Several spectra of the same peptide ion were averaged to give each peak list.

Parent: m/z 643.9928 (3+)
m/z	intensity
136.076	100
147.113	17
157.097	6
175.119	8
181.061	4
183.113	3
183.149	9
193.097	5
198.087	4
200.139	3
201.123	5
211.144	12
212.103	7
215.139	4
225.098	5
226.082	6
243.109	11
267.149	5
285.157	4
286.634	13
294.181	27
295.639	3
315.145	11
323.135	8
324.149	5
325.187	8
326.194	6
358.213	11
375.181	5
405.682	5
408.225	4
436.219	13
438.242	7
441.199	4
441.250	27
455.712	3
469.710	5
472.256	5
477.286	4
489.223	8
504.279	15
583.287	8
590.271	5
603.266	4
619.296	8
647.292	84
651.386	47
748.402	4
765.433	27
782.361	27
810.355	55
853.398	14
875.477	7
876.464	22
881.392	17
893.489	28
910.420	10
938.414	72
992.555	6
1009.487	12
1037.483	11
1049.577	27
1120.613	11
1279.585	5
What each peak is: 147.11 (y1 +K), 294.18 (y2 +F), 441.25 (y3 +F), 651.39 (y5 +PL), 326.19 (y5++), 765.43 (y6 +N), 893.49 (y7 +Q), 992.56 (y8 +V), 1049.58 (y9 +G), 1120.61 (y10 +A), 375.18 (b3 +RSM), 489.22 (b4 +N), 590.27 (b5 +T), 295.64 (b5++), 647.29 (b6 +G), 324.15 (b6++), 810.36 (b7 +Y), 405.68 (b7++), 881.39 (b8 +A), 441.20 (b8++), 938.41 (b9 +G), 469.71 (b9++), 1037.48 (b10 +V), 1279.59 (b12 +QN), 748.40 (y6-NH3), 876.46 (y7-NH3), 286.63 (b5-H2O++), 315.15 (b6-H2O++), 619.30 (a6), 782.36 (a7), 853.40 (a8), 910.42 (a9), 1009.49 (a10), 157.10 (int GV), 183.15 (int PL-CO), 211.14 (int PL), 212.10 (int NP), 243.11 (int QN), 285.16 (int GVQ), 325.19 (int NPL), 358.21 (int PLF), 408.23 (int LFF), 472.26 (int NPLF), 136.08 (immonium Y)
Possible sequences:
  RSMNTGYAGVQNPLFFK, 99%
Formula: C87H132N24O24S | Monoisotopic mass: 1928.9567 Da | From protein: NAD(P) transhydrogenase subunit beta (pntB, P0AB67) | Location: 425-441 | Organism: Escherichia coli | Residues the ladder does not order: R1-M3, P13-L14

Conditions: Material from Escherichia coli was analysed. Fragmentation technique: HCD.